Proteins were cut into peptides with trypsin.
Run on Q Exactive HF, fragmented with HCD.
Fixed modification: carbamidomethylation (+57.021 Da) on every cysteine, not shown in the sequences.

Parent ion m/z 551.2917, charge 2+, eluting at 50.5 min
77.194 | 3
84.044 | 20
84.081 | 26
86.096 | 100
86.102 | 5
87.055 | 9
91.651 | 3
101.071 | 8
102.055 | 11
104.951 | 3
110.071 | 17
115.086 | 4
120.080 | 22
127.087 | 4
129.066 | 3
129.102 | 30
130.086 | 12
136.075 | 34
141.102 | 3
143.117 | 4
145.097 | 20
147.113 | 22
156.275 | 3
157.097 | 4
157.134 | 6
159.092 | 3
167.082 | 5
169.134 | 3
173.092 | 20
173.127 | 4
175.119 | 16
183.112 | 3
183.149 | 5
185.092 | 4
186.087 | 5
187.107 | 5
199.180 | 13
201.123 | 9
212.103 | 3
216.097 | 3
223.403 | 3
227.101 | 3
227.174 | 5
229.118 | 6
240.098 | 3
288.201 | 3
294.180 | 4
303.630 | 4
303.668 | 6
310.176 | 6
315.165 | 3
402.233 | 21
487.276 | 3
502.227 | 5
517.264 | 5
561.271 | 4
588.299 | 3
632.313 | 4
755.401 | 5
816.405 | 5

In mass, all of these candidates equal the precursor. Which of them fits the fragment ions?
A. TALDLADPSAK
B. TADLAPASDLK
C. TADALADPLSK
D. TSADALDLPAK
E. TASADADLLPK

The answer is TALDLADPSAK, option A. In terms of matched b and y ions, the counts are 6 for A, 2 for B, 2 for C, 1 for D and 2 for E.

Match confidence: firm, 99%
Fragment annotation:
84.081	Imm-K-NH3
86.096	Imm-L/I
129.102	y1-H2O
130.086	y1-NH3
145.097	a2
147.113	y1
173.092	b2
201.123	y2-NH3
402.233	y4
517.264	y5
588.299	y6
816.405	y8